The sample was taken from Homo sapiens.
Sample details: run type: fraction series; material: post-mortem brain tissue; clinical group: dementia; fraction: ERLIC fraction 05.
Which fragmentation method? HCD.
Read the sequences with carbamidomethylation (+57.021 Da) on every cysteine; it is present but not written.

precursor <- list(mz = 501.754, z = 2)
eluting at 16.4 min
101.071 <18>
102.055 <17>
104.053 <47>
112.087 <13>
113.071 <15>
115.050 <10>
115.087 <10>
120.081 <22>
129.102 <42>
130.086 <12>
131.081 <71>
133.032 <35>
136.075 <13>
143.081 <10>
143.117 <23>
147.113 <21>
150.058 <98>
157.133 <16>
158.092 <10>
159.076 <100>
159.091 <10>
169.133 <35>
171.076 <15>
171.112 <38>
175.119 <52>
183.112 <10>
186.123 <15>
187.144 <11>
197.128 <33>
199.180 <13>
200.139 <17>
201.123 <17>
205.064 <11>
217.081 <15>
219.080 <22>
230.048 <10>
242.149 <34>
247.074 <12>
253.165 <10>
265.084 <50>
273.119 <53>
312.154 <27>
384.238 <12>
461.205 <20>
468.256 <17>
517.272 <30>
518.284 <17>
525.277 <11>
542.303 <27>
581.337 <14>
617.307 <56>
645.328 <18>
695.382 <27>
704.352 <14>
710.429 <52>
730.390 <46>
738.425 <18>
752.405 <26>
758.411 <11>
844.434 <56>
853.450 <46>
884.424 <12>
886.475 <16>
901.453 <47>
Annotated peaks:
ion	m/z
b2	159.076
y1	150.058
a2	131.081
y5	617.307
y7	844.434
b3	273.119
a7	710.429
y2	265.084
immonium M	104.053
y8	901.453
y6	730.390
b8	853.450
int. PV-CO	169.133
int. PV	197.128
int. PVD	312.154
b5	542.303
y4	461.205
b7	738.425
int. RPVD	468.256
immonium R-NH3	112.087
y8-NH3	884.424
int. NIR	384.238
y2-H2O	247.074
b5-NH3	525.277
Suggested sequence: TGNIRPVDM (0.99)
Modified residues: none
Monoisotopic mass: 1001.4964 Da
Source protein: Growth arrest-specific protein 7 (GAS7, O60861)
Location: 466-474
Protein's organism: Homo sapiens
Neutral mass: 1001.493 Da
Order not fixed by the main ion series: P6-V7